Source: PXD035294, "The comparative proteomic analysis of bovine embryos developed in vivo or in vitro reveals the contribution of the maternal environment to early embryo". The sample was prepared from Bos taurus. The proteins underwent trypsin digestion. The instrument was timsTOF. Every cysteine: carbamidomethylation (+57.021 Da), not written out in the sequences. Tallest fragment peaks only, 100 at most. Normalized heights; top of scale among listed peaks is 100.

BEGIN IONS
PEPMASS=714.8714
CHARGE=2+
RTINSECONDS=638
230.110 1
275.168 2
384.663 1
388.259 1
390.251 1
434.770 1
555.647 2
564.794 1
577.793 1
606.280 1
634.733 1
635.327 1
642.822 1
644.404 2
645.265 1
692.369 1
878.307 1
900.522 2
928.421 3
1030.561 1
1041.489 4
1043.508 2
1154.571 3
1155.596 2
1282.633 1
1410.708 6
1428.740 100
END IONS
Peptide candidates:
1. AAQEENRELLQK, 90%
Mods: none
Bonds covered: 5 of 11
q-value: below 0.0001
Stretches of unproven order: A1-E5, N6-E8
Annotated peaks:
  275.168 y2
  388.259 y3
  577.793 b10(2+)
  635.327 y10-NH3(2+)
  900.522 y7
  928.421 b8
  1041.489 b9
  1154.571 b10
  1282.633 b11
  1428.740 precursor